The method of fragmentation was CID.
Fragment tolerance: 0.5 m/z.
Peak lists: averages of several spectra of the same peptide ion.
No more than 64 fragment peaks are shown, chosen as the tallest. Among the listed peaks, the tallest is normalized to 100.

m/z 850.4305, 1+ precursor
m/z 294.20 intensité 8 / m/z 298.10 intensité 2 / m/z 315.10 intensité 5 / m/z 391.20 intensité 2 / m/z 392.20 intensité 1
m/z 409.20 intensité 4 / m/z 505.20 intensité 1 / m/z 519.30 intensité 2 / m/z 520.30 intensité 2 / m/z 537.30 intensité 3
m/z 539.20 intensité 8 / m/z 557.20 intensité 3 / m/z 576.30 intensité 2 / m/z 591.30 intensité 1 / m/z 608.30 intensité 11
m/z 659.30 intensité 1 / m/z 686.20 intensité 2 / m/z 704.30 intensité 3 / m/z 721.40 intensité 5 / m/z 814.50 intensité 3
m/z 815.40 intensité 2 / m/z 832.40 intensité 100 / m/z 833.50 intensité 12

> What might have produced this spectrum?
#1 EIAQDFK (prob. 99%)

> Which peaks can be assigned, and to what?
| m/z | ion |
|---|---|
| 537.30 | y4 |
| 539.20 | b5-H2O |
| 608.30 | y5 |
| 721.40 | y6 |
| 832.40 | p-H2O |